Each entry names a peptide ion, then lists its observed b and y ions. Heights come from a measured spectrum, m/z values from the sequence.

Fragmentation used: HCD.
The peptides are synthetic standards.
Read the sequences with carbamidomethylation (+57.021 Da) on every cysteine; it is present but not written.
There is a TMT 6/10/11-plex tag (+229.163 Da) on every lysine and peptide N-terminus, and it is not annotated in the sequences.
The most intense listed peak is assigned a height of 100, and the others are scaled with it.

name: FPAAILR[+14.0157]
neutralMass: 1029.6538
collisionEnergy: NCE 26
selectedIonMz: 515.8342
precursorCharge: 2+
mz: [189.135, 302.219, 327.719, 377.239, 545.328, 557.377, 616.366, 654.430, 729.450, 842.534]
intensity: [73, 3, 2, 100, 4, 3, 20, 86, 31, 31]
ann: ["y1", "y2", "y6++", "b1", "b3", "y5", "b4", "y6", "b5", "b6"]

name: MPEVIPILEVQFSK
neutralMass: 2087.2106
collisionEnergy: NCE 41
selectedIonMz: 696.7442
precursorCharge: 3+
mz: [361.211, 376.276, 463.308, 587.306, 610.376, 686.374, 738.435, 799.459, 837.503, 896.511, 966.546, 1009.595, 1079.630]
intensity: [36, 47, 64, 44, 50, 100, 26, 93, 9, 4, 6, 14, 3]
ann: ["b1", "y1", "y2", "b3", "y3", "b4", "y4", "b5", "y5", "b6", "y6", "b7", "y7"]

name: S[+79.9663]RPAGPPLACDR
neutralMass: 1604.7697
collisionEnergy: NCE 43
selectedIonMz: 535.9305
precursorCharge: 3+
mz: [175.119, 277.138, 290.146, 361.183, 366.179, 389.694, 397.169, 414.705, 450.177, 486.747, 521.214, 527.261, 543.289, 634.298, 731.350, 828.403, 885.425, 956.462, 1053.515]
intensity: [100, 4, 7, 2, 10, 15, 4, 14, 8, 3, 28, 4, 6, 23, 76, 14, 14, 7, 23]
ann: ["y1", "b2++", "y2", "b4++", "y6++", "b5++", "b1", "y7++", "y3", "b7++", "y4", "y10++", "b8++", "y5", "y6", "y7", "y8", "y9", "y10"]

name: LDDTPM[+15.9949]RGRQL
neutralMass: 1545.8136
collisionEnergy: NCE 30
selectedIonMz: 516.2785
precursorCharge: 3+
mz: [458.281, 487.764, 545.277, 573.308, 674.356]
intensity: [17, 65, 4, 100, 9]
ann: ["b2", "y8++", "y9++", "b3", "b4"]